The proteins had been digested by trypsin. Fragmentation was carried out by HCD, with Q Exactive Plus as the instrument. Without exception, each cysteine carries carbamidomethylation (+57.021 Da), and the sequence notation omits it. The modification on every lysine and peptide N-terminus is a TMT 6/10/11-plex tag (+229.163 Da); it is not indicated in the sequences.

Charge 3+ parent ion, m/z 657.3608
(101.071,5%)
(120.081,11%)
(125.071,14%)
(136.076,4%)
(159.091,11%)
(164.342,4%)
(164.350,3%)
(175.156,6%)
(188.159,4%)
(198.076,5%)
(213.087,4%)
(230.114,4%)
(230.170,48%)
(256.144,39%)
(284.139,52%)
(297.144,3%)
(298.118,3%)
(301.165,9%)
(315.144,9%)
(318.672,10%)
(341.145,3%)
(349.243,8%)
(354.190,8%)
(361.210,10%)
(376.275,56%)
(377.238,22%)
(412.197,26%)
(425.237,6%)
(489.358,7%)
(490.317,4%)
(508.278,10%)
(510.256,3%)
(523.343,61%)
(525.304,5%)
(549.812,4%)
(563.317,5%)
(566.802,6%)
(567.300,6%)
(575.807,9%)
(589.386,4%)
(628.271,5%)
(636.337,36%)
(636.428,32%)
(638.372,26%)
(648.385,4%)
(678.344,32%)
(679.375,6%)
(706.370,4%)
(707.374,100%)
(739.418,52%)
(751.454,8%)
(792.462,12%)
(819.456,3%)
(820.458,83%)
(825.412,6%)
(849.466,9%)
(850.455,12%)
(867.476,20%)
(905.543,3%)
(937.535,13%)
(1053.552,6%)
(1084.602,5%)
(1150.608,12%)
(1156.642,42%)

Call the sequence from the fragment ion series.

The precursor at m/z 657.3608, charge 3+, has a neutral mass of 1969.061 Da.

y series, read from the C-terminus, starting from water plus a proton (19.018):
y1 376.275: +357.257 = K(+229.16)
y2 523.343: +147.068 = F
y3 638.372: +115.029 = D
y4 739.418: +101.046 = T
y5 867.476: +128.058 = Q
y6 1053.552: +186.076 = W
y7 1150.608: +97.056 = P
Between the last y ion and the whole peptide (MH+): 819.46 = an open gap

The b ladder begins at 1.007 (a proton) and is read from the N-terminus:
b1 361.210: +360.203 = M with the terminal +229.16
b2 508.278: +147.068 = F
b3 636.337: +128.059 = Q
b4 707.374: +71.037 = A
b5 820.458: +113.084 = L/I

So the match is MFQALPWQTDFK, and its mass works out to 1969.054 Da. The masses do not tell L from I, so that choice is not read from the ladders.

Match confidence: very high, 99%
Fragment ions:
m/z 376.275: y1
m/z 523.343: y2
m/z 638.372: y3
m/z 739.418: y4
m/z 867.476: y5
m/z 1053.552: y6
m/z 1150.608: y7
m/z 575.807: y7++
m/z 361.210: b1
m/z 508.278: b2
m/z 636.337: b3
m/z 707.374: b4
m/z 820.458: b5
m/z 849.466: y5-H2O
m/z 850.455: y5-NH3
m/z 425.237: y5-H2O++
m/z 566.802: y7-H2O++
m/z 679.375: a4
m/z 792.462: a5
m/z 230.114: internal QT
m/z 256.144: internal PW-CO
m/z 284.139: internal PW
m/z 315.144: internal WQ
m/z 412.197: internal PWQ
m/z 628.271: internal PWQTD
m/z 101.071: imm. Q
m/z 120.081: imm. F
m/z 159.091: imm. W
m/z 230.170: cleaved tag
m/z 567.300: y7-H2O++ isotope